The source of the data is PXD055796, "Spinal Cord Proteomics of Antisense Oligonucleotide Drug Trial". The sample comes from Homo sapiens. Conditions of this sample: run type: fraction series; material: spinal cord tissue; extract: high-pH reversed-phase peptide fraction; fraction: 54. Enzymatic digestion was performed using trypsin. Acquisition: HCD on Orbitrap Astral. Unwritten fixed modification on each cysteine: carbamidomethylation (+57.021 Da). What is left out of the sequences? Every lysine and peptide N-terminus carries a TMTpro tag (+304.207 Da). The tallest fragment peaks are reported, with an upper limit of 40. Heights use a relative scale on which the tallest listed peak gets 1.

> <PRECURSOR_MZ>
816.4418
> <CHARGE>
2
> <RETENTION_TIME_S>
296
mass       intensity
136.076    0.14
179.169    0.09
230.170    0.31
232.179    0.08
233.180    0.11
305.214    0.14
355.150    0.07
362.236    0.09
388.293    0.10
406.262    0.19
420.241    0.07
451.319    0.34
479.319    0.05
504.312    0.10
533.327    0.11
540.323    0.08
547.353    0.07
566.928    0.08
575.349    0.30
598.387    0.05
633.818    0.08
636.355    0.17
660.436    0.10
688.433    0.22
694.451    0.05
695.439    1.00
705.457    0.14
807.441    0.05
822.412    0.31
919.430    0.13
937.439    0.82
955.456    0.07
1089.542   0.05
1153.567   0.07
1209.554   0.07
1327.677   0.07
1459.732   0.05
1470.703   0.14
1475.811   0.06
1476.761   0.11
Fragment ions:
| m/z | ion |
|---|---|
| 695.44 | y(3) |
| 937.44 | b(6) |
| 451.32 | y(1) |
| 822.41 | b(5) |
| 406.26 | b(1) |
| 636.36 | b(3) |
| 305.21 | intact tag |
| 919.43 | b(6)-H2O |
| 598.39 | y(2) |
| 479.32 | a(2) |
| 807.44 | parent-H2O++ |
Peptide call: TTEADDPFK
Posterior probability: 0.99
Other possibilities: -
Chemical formula: C60[13C]14H116N12[15N]4O24
Intensity explained: 52%
Bond coverage: 6 of 8
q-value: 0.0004
Source protein: SPARC-related modular calcium-binding protein 1 (SMOC1, Q9H4F8)
Location: 300-308
Protein's organism: Homo sapiens
Observed mass: 1630.869 Da